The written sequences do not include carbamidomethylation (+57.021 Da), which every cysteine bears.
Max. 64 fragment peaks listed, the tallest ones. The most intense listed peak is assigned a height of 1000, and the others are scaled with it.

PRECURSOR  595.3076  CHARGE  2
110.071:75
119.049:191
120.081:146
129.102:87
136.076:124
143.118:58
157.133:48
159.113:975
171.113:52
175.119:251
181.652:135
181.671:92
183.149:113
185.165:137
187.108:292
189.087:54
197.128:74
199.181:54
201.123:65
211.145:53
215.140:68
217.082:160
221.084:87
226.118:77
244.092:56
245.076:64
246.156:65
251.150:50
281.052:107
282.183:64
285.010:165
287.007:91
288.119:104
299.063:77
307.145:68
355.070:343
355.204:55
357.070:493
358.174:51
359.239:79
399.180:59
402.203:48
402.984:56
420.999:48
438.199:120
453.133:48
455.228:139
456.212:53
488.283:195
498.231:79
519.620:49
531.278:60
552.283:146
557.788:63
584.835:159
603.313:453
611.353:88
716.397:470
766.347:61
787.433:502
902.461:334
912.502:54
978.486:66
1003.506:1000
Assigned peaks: 175.119: y1 +R | 246.156: y2 +A | 359.239: y3 +L | 488.283: y4 +E | 603.313: y5 +D | 716.397: y6 +L | 787.433: y7 +A | 902.461: y8 +D | 1003.506: y9 +T | 187.108: b2 +SV | 456.212: b5-H2O | 159.113: a2 | 189.087: int(TD-CO) | 201.123: int(VT) | 217.082: int(TD) | 245.076: int(DE) | 288.119: int(TDA)
Best hit: SVTDALDELAR
Estimated probability: 99%
Calculated monoisotopic mass: 1188.5986 Da; Precursor error: +1.7 ppm; Intensity explained: 52%; Cleavages seen: 9 of 10; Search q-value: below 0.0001; From protein: Probable phosphomannomutase PmmB (Phosphomannose mutase) (pmmB, O53360); Residues: 415-425

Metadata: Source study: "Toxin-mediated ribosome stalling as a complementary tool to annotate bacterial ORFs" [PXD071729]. Source organism: Mycobacterium tuberculosis H37Rv. The digesting enzyme was trypsin. Instrument: Orbitrap Eclipse.